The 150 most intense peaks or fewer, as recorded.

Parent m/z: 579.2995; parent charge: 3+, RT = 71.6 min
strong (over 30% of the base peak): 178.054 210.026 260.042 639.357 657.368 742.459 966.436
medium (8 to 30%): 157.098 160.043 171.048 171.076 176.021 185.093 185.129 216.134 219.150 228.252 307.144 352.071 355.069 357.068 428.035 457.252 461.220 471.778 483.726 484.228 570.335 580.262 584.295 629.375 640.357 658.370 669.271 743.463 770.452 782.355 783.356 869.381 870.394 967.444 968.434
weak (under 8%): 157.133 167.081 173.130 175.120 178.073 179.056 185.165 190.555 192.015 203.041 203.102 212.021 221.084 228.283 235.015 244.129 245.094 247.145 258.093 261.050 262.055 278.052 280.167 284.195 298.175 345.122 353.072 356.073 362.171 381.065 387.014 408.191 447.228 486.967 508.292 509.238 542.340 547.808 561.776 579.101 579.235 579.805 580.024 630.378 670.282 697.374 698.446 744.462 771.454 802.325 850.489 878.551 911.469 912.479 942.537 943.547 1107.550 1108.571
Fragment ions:
ion	m/z
b6	657.368
a7	742.459
b6-H2O	639.357
y8	966.436
y8(2+)	483.726
b6+i	658.370
y5	669.271
y7	869.381
b7	770.452
a6	629.375
b6-H2O+i	640.357
a7+i	743.463
b5	570.335
y2	307.144
y8+i	967.444
y8(2+)+i	484.228
y6	782.355
b4	457.252
y6+i	783.356
y3	408.191
b7+i	771.454
internal SIP	298.175
internal VSG	244.129
a5	542.340
y4	509.238
internal SIP-H2O	280.167
b8-NH3	850.489
a7+2i	744.462
a6+i	630.378
Leading candidate: (cam)-RVSGISIPSIC(cam)TTC(cam)K
ID confidence: moderate, 70%
Alternative assignments: something else [very low, 30%]
Observed mass: 1734.877 Da

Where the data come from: Source organism: Temnothorax nylanderi. Protease: trypsin. The measurements used Q Exactive HF as the mass spectrometer and HCD for fragmentation.